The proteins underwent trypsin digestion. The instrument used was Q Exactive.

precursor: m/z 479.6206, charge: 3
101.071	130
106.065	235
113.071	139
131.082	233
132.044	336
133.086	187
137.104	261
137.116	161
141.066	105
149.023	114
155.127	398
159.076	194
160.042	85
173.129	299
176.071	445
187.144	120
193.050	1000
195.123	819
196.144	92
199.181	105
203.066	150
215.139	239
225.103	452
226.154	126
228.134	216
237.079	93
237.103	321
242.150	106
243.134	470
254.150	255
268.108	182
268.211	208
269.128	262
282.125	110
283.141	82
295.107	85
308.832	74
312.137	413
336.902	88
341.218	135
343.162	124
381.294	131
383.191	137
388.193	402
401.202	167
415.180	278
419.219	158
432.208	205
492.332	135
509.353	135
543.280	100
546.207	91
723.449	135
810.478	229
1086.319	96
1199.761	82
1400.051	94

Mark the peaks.
m/z 101.07: immonium Q
m/z 131.08: a2
m/z 137.12: y1-H2O
m/z 141.07: b2-H2O
m/z 155.13: y1
m/z 159.08: b2
m/z 254.15: b3-H2O
m/z 268.21: y2
m/z 341.22: internal VQL
m/z 343.16: internal DVQ
m/z 381.29: y3
m/z 383.19: b4-H2O
m/z 401.20: b4
m/z 492.33: y4-NH3
m/z 509.35: y4
m/z 723.45: y6
m/z 810.48: y7

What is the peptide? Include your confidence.
- GTIEILSDVQLIK(+8.01) (0.99)

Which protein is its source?
Putative ribosomal protein uL10-like (RPLP0P6, Q8NHW5), residues 150 to 162 (shared; other genes: 1).

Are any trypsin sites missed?
No, none.